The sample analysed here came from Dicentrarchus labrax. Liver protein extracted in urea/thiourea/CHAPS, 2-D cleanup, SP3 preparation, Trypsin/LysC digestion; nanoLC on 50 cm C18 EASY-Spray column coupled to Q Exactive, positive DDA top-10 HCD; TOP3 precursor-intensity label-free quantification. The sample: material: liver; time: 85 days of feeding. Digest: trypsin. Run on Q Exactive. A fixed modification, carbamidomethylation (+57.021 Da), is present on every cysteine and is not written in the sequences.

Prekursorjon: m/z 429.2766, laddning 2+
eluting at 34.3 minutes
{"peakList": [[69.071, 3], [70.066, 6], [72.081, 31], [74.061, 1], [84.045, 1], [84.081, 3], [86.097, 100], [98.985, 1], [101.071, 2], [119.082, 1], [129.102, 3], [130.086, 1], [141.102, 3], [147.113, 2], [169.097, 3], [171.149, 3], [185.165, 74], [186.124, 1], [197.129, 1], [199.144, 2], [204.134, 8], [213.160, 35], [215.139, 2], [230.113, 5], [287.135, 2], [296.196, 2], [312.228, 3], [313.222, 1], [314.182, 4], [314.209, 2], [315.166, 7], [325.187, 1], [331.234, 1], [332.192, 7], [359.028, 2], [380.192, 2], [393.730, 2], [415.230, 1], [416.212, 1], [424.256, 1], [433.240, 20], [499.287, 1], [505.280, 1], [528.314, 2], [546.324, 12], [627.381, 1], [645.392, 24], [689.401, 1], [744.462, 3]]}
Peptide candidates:
1) IVVLTQGK (confidence 99%)
PTMs: none
Elemental formula: C39H72N10O11
Monoisotopic mass: 856.5382 Da
Precursor error: +0.5 ppm
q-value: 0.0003
Precursor neutral mass: 856.539 Da
Order taken from the database: none
Peak labels:
147.113: y_1
204.134: y_2
332.192: y_3
433.240: y_4
546.324: y_5
645.392: y_6
744.462: y_7
213.160: b_2
312.228: b_3
129.102: y_1-H2O
130.086: y_1-NH3
186.124: y_2-H2O
314.182: y_3-H2O
315.166: y_3-NH3
415.230: y_4-H2O
416.212: y_4-NH3
528.314: y_5-H2O
627.381: y_6-H2O
185.165: a_2
171.149: int. VV-CO
197.129: int. LT-H2O
199.144: int. VV
215.139: int. LT
230.113: int. TQ
287.135: int. TQG
296.196: int. VLT-H2O
314.209: int. VLT
72.081: Imm-V
74.061: Imm-T
84.045: Imm-Q-NH3
84.081: Imm-K-NH3
86.097: Imm-L/I
101.071: Imm-Q